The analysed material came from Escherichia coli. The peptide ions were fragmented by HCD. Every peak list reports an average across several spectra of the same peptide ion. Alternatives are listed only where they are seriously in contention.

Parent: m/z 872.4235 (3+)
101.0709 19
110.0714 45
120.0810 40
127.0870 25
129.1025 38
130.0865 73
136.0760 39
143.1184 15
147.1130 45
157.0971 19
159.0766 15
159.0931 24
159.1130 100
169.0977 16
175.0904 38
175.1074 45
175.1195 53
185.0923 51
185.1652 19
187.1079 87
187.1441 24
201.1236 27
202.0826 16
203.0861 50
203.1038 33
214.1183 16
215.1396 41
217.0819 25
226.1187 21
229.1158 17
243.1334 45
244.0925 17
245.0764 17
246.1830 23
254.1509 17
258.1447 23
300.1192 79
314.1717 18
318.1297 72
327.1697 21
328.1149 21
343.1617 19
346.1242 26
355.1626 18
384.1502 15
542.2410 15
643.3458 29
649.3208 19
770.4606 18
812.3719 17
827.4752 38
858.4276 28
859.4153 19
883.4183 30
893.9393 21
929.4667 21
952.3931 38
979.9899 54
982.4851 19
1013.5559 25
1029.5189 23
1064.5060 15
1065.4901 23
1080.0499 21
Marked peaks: imm(Q) at 101.0709; y1-18 at 129.1025; y1-17 at 130.0865; imm(Y) at 136.0760; y1 at 147.1130; a2 at 159.1130; b2-18 at 169.0977; b2 at 187.1079; y2 at 246.1830; b3 at 258.1447; b4-17 at 355.1626; y6 at 649.3208; y7 at 812.3719; y8 at 883.4183; b9 at 952.3931; y9 at 982.4851; b10 at 1065.4901
Match: SVANSQDIDLVVNANAVAYNSSDVK plus a sodium ion in place of a proton (+21.982 Da), site not determined (confidence 90%)